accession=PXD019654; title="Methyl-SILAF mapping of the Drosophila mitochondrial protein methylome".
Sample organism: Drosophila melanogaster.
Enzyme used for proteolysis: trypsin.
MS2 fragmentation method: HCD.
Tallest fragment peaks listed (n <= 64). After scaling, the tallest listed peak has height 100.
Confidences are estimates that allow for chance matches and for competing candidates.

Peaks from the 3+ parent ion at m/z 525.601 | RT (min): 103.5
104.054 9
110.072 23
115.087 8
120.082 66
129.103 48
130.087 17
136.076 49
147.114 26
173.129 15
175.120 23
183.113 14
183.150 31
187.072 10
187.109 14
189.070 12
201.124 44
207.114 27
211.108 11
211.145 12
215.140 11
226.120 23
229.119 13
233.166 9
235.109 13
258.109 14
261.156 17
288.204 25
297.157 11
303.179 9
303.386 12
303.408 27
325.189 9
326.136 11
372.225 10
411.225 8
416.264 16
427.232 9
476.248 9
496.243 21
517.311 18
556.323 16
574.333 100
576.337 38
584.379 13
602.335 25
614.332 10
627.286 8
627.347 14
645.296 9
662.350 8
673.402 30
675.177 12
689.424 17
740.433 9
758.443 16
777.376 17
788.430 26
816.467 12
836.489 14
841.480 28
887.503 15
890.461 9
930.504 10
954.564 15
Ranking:
* EVDIGMAADVGTLQR (almost certain, 99%)
Modifications: none
Molecular formula: C65H111N19O24S
Calculated monoisotopic mass: 1573.7770 Da
Backbone bonds with an ion: 10 of 14
Precursor neutral mass: 1573.781 Da
Order not shown by the fragments: E1-V2, I4-M6
Ion assignments: 175.120 -> y(1)+, 303.179 -> y(2)+, 416.264 -> y(3)+, 517.311 -> y(4)+, 574.333 -> y(5)+, 673.402 -> y(6)+, 788.430 -> y(7)+, 930.504 -> y(9)+, 411.225 -> y(12)+++, 229.119 -> b(2)+, 645.296 -> b(6)+, 556.323 -> y(5)-H2O+, 211.108 -> b(2)-H2O+, 326.136 -> b(3)-H2O+, 496.243 -> b(5)-H2O+, 627.286 -> b(6)-H2O+, 201.124 -> a(2)+, 258.109 -> int. AAD, 104.054 -> M immonium
Probable co-eluting peptide: SLKPGGSIFITTLNK (3+), giving 147.114 -> y(1)+, 261.156 -> y(2)+, 576.337 -> y(5)+, 627.347 -> b(7)+, 689.424 -> y(6)+, 740.433 -> b(8)+, 836.489 -> y(7)+, 887.503 -> b(9)+